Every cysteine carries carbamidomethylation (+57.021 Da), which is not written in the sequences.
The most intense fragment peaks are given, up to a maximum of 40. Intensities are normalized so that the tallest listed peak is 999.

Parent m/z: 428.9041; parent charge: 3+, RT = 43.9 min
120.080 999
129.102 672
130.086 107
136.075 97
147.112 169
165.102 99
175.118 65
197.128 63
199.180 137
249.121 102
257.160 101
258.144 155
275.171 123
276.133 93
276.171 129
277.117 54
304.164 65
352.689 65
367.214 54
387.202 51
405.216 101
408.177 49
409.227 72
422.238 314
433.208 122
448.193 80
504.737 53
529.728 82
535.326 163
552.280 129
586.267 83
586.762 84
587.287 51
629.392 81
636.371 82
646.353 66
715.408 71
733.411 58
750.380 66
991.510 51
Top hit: FKFEPTLFQK, 0.98
Mods: none
Elemental formula: C64H93N13O15
Calculated monoisotopic mass: 1283.6914 Da
Precursor mass error: -0.7 ppm
Matched intensity: 71%
Measured neutral mass: 1283.690 Da
Order taken from the database: F1-K2, F3-E4
Annotation: immonium F 120.080 | y1-18 129.102 | y1-17 130.086 | y1 147.112 | internal FE-28 249.121 | y2-18 257.160 | y2-17 258.144 | y2 275.171 | internal FQ 276.133 | b2 276.171 | internal FE 277.117 | y6(2+) 367.214 | y3-17 405.216 | y3 422.238 | y4 535.326 | b4 552.280 | y5 636.371 | y6-18 715.408 | b6 750.380 | y8-18 991.510

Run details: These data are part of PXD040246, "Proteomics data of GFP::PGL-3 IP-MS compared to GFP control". Species sampled: Caenorhabditis elegans. The sample: material: embryos; treatment: heat stress (26 °C); extract: GFP-Trap immunoprecipitation. Cleaved with trypsin. The peptide ions were fragmented by HCD; the mass spectrometer was Orbitrap Exploris 480.